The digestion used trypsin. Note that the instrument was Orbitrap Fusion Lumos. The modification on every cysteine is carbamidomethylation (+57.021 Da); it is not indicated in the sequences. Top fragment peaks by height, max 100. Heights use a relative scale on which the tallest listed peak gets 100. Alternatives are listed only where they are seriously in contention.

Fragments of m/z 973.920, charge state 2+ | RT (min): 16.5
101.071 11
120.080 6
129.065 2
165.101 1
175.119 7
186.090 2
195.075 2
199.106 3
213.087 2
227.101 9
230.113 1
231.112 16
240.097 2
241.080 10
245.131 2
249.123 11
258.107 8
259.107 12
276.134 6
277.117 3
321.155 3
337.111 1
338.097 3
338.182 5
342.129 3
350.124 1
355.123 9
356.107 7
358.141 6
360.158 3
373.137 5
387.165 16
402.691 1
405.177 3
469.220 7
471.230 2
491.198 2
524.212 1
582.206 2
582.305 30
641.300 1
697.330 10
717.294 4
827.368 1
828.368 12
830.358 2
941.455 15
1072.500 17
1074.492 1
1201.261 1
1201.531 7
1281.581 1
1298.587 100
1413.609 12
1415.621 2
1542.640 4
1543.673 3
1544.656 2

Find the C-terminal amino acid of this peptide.
R, that is, arginine.

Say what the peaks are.
y1 +R = 175.119, y2 +Y = 338.182, y3 +M = 469.220, y4 +L = 582.305, y5 +D = 697.330, y6 +M = 828.368, y7 +L = 941.455, y7 2+ = 471.230, y8 +M = 1072.500, y9 +E = 1201.531, y10 +P = 1298.587, y11 +D = 1413.609, y12 +E = 1542.640, b2 +EF = 277.117, b3 +Q = 405.177, y2-NH3 = 321.155, y10-NH3 = 1281.581, b2-H2O = 259.107, b3-H2O = 387.165, a2 = 249.123, internal PE-CO = 199.106, internal DP = 213.087, internal PE = 227.101, internal QE-CO = 230.113, internal QE-H2O = 240.097, internal ML = 245.131, internal QE = 258.107, internal FQ = 276.134, internal EDP = 342.129, internal PEM = 358.141, internal LMD = 360.158, internal MLMD = 491.198, internal PEMLMD = 717.294, Q immonium = 101.071, F immonium = 120.080

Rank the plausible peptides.
1. EFQEDPEMLMDLMYR - 0.99

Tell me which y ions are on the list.
y1, y2, y3, y4, y5, y6, y7, y8, y9, y10, y11 and y12.

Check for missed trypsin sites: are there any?
No missed sites.

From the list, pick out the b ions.
b2 and b3.

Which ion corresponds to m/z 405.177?
m/z 405.177 corresponds to b3, i.e. the first 3 residues (EFQ), charge 1+.